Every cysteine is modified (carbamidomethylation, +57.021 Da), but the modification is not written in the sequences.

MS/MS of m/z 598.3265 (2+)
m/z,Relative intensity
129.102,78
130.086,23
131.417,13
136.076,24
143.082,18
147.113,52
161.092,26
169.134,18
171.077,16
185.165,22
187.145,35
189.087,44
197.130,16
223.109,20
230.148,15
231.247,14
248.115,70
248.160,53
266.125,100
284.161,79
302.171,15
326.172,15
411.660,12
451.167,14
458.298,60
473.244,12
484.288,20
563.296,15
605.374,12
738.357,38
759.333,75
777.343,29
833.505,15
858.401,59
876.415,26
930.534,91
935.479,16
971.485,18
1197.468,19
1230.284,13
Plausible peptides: {"GAHPVEFPLTK": "99%"}
Mods: none
Molecular formula: C56H86N14O15
Monoisotopic mass: 1194.6397 Da
Mass error: -1.1 ppm
Backbone bonds with an ion: 5 of 10
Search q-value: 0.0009
Neutral mass: 1194.638 Da
Order taken from the database: G1-H3, P4-E6, P8-L9
Fragment matches: 147.113: y(1) | 248.160: y(2) | 458.298: y(4) | 605.374: y(5) | 930.534: y(8) | 266.125: b(3) | 738.357: b(7) | 129.102: y(1)-H2O | 130.086: y(1)-NH3 | 230.148: y(2)-H2O | 248.115: b(3)-H2O | 326.172: int. PVE

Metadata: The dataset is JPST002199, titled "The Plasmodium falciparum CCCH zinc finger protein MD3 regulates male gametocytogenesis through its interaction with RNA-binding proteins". Conditions of this sample: organism: Plasmodium falciparum. Protease: trypsin. Method used for fragmentation: HCD.